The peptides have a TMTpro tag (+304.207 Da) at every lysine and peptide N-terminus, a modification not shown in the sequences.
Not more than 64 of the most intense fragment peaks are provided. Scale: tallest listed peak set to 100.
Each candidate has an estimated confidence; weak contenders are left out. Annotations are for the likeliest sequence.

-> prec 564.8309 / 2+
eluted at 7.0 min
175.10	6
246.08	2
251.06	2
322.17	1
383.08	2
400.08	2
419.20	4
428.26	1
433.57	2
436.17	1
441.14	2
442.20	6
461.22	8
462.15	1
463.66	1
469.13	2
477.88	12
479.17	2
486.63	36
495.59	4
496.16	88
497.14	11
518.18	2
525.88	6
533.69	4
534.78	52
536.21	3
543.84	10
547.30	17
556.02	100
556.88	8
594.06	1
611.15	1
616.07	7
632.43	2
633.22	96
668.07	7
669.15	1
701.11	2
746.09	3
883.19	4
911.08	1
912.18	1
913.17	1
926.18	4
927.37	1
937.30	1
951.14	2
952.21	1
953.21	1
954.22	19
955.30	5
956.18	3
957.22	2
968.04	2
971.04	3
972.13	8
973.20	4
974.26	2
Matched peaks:
175.10 y1
383.08 y3
496.16 y4
668.07 y6
461.22 b1
633.22 b3
883.19 b5
954.22 b6
477.88 b6^2
479.17 y4-NH3
616.07 b3-NH3
556.02 precursor-H2O^2
462.15 b1+i
497.14 y4+i
669.15 y6+i
955.30 b6+i
Shortlist: {"RGDLHAR": 0.99}
PTMs: only the fixed ones; Chemical formula: C41[13C]7H82N16[15N]2O13; Precursor mass error: -1.0 ppm; Matched intensity: 63%; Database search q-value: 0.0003; Neutral mass: 1127.647 Da; Residues whose order the peaks leave open: G2-D3

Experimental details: This sample is of Bacillus phage SPO1 origin. Experimental condition: material: phage-infected cell lysate; extract: soluble protein after heat treatment (PISA); multiplexed conditions: buffer control, 3′3′-cGAMP 200 µM, 3′3′-cGG 200 µM; heat gradient 48–58 °C. Proteolysis was carried out with trypsin. Instrument: Orbitrap Eclipse (fragmentation by CID). Low-resolution MS/MS; allow 0.5 m/z on fragment masses.